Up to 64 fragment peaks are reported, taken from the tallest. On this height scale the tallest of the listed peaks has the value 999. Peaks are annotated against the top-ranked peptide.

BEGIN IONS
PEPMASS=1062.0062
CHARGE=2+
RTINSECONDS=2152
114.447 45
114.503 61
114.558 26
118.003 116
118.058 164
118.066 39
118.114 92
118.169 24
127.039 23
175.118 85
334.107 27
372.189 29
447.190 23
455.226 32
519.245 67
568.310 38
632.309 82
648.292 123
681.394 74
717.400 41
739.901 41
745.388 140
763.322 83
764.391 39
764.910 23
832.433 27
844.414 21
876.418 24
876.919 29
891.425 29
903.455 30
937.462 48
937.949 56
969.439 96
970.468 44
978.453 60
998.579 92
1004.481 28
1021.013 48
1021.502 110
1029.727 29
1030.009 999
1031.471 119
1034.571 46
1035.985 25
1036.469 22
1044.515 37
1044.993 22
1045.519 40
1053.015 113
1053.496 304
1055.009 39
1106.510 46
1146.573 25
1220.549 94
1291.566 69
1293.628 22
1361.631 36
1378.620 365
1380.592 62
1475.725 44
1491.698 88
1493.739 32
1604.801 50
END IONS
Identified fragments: no assignments
Peptide: no reliable match

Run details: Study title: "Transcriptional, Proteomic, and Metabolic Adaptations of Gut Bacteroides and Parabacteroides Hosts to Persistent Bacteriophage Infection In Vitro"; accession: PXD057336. Enzyme used for proteolysis: trypsin. The fragmentation method was HCD, and the measurements were made on Orbitrap Exploris 480.